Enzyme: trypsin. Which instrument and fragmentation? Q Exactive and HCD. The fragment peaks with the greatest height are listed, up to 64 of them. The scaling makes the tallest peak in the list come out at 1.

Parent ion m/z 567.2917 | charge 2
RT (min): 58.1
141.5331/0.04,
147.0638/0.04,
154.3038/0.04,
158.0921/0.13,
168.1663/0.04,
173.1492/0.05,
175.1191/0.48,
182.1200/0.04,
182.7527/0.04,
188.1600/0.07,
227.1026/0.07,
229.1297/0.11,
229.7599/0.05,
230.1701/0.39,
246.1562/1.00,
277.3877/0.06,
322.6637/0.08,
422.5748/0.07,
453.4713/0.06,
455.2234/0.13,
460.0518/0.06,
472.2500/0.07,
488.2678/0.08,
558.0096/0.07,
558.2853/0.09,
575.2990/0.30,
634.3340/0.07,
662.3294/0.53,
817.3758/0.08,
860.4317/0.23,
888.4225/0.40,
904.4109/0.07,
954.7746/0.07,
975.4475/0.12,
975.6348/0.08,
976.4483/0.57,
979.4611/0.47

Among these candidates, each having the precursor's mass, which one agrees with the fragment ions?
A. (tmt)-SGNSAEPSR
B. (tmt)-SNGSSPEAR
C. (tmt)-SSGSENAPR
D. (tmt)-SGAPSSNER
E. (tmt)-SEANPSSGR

B

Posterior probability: 99%
Annotated peaks: y1 +R = 175.12; y2 +A = 246.16; y4 +PE = 472.25; y8 = 817.38; b3 +(tmt)-SNG = 488.27; b4 +S = 575.30; b5 +S = 662.33; b7 +PE = 888.42; y1-NH3 = 158.09; y2-NH3 = 229.13; y4-NH3 = 455.22; a5 = 634.33; a7 = 860.43; precursor-H2O++ = 558.29; internal PE = 227.10; cleaved tag = 230.17